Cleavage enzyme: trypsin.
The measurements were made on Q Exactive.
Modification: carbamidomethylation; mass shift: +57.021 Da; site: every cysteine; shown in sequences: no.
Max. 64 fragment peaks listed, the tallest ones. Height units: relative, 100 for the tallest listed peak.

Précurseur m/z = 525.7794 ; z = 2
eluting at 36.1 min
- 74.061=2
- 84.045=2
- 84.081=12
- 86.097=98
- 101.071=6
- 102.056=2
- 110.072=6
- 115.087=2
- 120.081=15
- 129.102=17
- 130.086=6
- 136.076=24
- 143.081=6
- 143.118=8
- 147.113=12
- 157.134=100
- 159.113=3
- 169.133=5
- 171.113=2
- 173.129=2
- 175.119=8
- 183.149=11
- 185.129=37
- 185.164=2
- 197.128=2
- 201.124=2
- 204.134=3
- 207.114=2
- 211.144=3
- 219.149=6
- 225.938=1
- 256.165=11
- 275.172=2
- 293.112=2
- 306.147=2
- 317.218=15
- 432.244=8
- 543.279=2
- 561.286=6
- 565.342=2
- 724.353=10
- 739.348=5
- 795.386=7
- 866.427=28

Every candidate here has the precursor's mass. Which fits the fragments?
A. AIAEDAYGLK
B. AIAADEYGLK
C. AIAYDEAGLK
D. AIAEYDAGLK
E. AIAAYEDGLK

E

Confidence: 0.99
Peak identities: 84.045 is imm(E-H2O), 84.081 is imm(K-NH3), 86.097 is imm(L/I), 102.056 is imm(E), 115.087 is int(AA-CO), 129.102 is y1-H2O, 130.086 is y1-NH3, 136.076 is imm(Y), 143.081 is int(AA), 143.118 is int(GL-CO), 147.113 is y1, 157.134 is a2, 171.113 is int(GL), 185.129 is b2, 256.165 is b3, 293.112 is int(YE), 306.147 is int(AAY), 317.218 is y3, 432.244 is y4, 543.279 is y5-H2O, 561.286 is y5, 724.353 is y6, 795.386 is y7, 866.427 is y8